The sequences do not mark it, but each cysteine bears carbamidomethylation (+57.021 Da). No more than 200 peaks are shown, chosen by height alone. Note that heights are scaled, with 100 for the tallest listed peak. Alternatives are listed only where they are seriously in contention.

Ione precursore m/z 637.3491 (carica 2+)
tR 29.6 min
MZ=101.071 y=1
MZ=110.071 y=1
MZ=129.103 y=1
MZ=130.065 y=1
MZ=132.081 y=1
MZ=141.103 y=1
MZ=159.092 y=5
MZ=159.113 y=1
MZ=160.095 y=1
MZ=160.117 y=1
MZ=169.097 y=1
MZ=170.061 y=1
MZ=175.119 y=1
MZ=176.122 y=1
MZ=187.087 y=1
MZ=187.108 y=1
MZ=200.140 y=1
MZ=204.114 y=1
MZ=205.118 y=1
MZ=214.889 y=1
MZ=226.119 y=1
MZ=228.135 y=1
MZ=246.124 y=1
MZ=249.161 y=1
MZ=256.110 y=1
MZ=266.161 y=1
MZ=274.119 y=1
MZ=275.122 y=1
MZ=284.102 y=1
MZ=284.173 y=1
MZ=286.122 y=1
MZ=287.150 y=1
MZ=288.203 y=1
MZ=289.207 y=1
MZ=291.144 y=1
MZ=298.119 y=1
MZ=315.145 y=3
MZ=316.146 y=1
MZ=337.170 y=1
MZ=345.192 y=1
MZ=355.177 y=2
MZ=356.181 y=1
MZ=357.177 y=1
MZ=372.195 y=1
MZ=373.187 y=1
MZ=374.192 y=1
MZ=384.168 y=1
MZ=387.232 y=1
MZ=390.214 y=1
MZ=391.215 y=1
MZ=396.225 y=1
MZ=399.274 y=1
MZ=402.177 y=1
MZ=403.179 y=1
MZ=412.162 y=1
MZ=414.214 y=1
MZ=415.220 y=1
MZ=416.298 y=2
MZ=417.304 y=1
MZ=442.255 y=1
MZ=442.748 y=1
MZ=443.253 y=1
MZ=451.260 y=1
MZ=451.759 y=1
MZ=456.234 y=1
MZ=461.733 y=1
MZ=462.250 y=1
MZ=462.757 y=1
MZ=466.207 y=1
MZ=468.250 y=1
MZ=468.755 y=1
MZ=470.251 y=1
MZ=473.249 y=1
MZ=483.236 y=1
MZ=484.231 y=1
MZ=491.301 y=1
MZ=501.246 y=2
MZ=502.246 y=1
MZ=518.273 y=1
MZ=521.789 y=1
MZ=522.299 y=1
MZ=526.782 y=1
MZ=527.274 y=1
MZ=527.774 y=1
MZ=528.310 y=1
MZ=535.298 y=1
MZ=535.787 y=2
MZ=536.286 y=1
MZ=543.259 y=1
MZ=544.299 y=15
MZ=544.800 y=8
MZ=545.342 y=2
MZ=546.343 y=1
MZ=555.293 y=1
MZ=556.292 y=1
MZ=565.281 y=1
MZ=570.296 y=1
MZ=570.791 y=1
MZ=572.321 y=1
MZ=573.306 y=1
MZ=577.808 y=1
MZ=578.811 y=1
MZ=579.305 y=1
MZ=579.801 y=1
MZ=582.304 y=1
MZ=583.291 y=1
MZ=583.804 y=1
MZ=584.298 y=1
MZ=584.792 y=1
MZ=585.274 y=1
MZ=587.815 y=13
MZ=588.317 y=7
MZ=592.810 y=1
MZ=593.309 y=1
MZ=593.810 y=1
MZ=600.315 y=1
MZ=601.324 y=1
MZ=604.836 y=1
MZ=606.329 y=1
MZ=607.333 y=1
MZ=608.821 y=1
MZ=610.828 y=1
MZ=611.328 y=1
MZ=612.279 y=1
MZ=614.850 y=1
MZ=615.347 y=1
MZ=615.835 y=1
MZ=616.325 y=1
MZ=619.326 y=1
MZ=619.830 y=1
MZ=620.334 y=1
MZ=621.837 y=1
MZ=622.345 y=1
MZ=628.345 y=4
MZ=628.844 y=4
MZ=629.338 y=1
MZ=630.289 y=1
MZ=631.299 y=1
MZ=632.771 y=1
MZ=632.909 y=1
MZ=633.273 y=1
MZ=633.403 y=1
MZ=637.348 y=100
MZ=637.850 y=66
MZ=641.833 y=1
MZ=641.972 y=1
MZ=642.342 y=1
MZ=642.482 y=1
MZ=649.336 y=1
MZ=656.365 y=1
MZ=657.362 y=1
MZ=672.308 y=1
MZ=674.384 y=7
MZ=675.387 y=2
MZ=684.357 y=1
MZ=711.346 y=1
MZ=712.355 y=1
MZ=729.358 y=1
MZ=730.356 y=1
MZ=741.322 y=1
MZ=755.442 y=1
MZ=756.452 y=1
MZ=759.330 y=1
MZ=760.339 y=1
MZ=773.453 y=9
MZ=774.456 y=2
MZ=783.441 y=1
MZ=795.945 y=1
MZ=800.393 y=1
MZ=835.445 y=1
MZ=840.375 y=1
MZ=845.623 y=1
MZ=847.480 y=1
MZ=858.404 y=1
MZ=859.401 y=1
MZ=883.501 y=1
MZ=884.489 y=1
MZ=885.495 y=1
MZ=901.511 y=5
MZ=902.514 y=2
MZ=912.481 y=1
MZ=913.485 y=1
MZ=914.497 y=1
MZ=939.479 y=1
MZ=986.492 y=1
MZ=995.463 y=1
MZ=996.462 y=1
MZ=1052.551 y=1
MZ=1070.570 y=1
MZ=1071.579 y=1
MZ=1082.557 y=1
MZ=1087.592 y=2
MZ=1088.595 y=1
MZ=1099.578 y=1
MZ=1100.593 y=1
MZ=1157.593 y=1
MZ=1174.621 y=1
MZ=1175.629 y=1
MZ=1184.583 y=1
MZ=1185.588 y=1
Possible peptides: {"VSWQVEEKLR": "99%"}
Molecular formula: C57H92N16O17
Explained intensity: 94%
Bonds covered: 9 of 9
Assigned peaks: 101.071 [imm. Q] | 159.092 [imm. W] | 159.113 [a2] | 160.095 [imm. W+i] | 160.117 [a2+i] | 169.097 [b2-H2O] | 175.119 [y1] | 176.122 [y1+i] | 187.108 [b2] | 200.140 [internal QV-CO] | 228.135 [internal QV] | 246.124 [internal SW-CO] | 256.110 [internal SW-H2O] | 274.119 [internal SW] | 275.122 [internal SW+i] | 287.150 [internal WQ-CO] | 288.203 [y2] | 289.207 [y2+i] | 315.145 [internal WQ] | 316.146 [internal WQ+i] | 345.192 [a3] | 355.177 [b3-H2O] | 356.181 [b3-H2O+i] | 357.177 [internal QVE] | 373.187 [b3] | 374.192 [b3+i] | 384.168 [internal SWQ-H2O] | 387.232 [y6²⁺] | 399.274 [y3-NH3] | 402.177 [internal SWQ] | 403.179 [internal SWQ+i] | 414.214 [internal WQV] | 415.220 [internal WQV+i] | 416.298 [y3] | 417.304 [y3+i] | 442.255 [y7-H2O²⁺] | 442.748 [y7-NH3²⁺] | 443.253 [y7-NH3²⁺+i] | 451.260 [y7²⁺] | 451.759 [y7²⁺+i] | 473.249 [a4] | 483.236 [b4-H2O] | 501.246 [b4] | 502.246 [b4+i] | 528.310 [y4-NH3] | 535.298 [y8-H2O²⁺] | 535.787 [y8-NH3²⁺] | 536.286 [y8-NH3²⁺+i] | 543.259 [internal WQVE] | 544.299 [y8²⁺] | 544.800 [y8²⁺+i] | 545.342 [y4] | 546.343 [y4+i] | 572.321 [a5] | 578.811 [y9-H2O²⁺] | 579.305 [y9-NH3²⁺] | 582.304 [b5-H2O] | 583.291 [b5-NH3] | 587.815 [y9²⁺] | 588.317 [y9²⁺+i] | 600.315 [b5] | 601.324 [b5+i] | 628.345 [precursor-H2O²⁺] | 628.844 [precursor-H2O²⁺+i] | 637.348 [precursor²⁺] | 637.850 [precursor²⁺+i] | 674.384 [y5] | 675.387 [y5+i] | 711.346 [b6-H2O] | 712.355 [b6-H2O+i] | 729.358 [b6] | 730.356 [b6+i] | 755.442 [y6-H2O] | 773.453 [y6] | 774.456 [y6+i] | 858.404 [b7] | 859.401 [b7+i] | 883.501 [y7-H2O] | 884.489 [y7-NH3] | 885.495 [y7-NH3+i] | 901.511 [y7] | 902.514 [y7+i] | 986.492 [b8] | 1070.570 [y8-NH3] | 1071.579 [a9] | 1082.557 [b9-NH3] | 1087.592 [y8] | 1088.595 [y8+i] | 1099.578 [b9] | 1157.593 [y9-NH3] | 1174.621 [y9] | 1175.629 [y9+i]

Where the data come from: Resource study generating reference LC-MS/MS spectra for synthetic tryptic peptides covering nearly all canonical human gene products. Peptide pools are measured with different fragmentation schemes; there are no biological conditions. Sample details: run type: standard. The technique used to fragment the peptides was HCD. Material: synthetic peptides.